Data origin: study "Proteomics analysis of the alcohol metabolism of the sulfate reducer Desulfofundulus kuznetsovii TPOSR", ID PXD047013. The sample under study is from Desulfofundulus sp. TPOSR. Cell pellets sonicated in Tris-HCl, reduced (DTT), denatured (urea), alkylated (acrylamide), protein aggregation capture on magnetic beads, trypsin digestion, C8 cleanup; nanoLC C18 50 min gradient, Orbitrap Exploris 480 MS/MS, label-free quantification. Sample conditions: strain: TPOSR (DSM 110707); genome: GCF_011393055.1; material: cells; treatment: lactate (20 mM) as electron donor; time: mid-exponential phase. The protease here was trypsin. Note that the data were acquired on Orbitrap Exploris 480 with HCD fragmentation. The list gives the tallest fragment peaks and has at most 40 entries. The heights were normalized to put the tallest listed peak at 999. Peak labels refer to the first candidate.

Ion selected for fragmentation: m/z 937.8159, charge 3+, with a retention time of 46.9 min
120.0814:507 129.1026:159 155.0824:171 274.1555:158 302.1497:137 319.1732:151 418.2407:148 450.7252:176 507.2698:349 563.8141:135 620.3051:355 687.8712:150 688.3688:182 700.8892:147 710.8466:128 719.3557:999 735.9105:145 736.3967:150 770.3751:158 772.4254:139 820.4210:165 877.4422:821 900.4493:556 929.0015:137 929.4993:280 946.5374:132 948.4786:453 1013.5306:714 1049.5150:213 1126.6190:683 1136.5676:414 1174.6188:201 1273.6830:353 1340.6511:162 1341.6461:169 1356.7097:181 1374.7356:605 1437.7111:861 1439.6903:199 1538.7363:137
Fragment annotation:
319.1732 → y(3) +SGR
418.2407 → y(4) +V
620.3051 → y(6) +SD
820.4210 → y(8) +TV
877.4422 → y(9) +G
948.4786 → y(10) +A
1049.5150 → y(11) +T
1136.5676 → y(12) +S
1340.6511 → y(14) +GF
1437.7111 → y(15) +P
719.3557 → y(15) 2+
1538.7363 → y(16) +T
900.4493 → b(8)
450.7252 → b(8) 2+
1013.5306 → b(9) +L
507.2698 → b(9) 2+
1126.6190 → b(10) +I
563.8141 → b(10) 2+
1273.6830 → b(11) +F
1374.7356 → b(12) +T
687.8712 → b(12) 2+
736.3967 → b(13) 2+ +P
302.1497 → y(3)-NH3
710.8466 → y(15)-NH3 2+
1356.7097 → b(12)-H2O
155.0824 → int. PG
120.0814 → F immonium
688.3688 → b(12) 2+ 13C
1341.6461 → y(14) 13C
Rank 1: ASDREILDLIFTPGFSTAGTVSDVSGR
Est. probability: 99%
Chemical formula: C122H195N33O43 | Calculated mass: 2810.4087 Da | Precursor error: +6.1 ppm | Cleavages seen: 14 of 26 | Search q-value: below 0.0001 | Source protein: Chemotaxis protein CheA (SAMN02745219_02756, A0A1M6K131) | Position in protein: 517-543 | Precursor neutral mass: 2810.426 Da